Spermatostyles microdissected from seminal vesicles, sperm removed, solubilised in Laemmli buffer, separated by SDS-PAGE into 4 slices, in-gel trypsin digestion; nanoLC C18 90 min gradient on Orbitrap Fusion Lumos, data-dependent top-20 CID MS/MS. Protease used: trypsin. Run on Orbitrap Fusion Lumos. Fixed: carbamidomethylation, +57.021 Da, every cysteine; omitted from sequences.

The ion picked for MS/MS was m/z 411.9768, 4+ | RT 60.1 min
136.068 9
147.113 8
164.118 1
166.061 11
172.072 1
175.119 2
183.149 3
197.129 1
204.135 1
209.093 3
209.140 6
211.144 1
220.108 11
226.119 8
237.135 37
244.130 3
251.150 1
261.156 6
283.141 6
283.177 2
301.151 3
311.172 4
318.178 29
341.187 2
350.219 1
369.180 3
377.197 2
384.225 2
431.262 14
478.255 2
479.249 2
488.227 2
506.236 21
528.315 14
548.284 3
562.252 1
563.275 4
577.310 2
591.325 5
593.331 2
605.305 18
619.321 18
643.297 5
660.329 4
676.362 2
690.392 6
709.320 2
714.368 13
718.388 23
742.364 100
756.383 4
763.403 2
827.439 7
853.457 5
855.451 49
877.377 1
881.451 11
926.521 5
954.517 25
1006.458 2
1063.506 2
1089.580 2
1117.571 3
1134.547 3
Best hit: VHPDGVHIVYPLGNK 99%
Modifications: none
Theoretical neutral mass: 1643.8784 Da
Mass error: -0.2 ppm
Intensity explained: 70%
Protein match: Cilia- and flagella-associated protein 52 (g.14670, A0A1B6GZ07)
Protein positions: 29-43
Fragment annotation: y1 147.113, internal GN 172.072, internal PL-CO 183.149, a2 209.140, internal PL 211.144, b2 237.135, y2-NH3 244.130, internal HI 251.150, y2 261.156, y3-NH3 301.151, y3 318.178, internal VHI 350.219, internal PDGV 369.180, y4 431.262, b5-H2O 488.227, b5 506.236, y5 528.315, a6 577.310, b6 605.305, internal PDGVHI 619.321, a7 714.368, b7 742.364, b8 855.451, a9 926.521, b9 954.517, a10 1089.580, b10 1117.571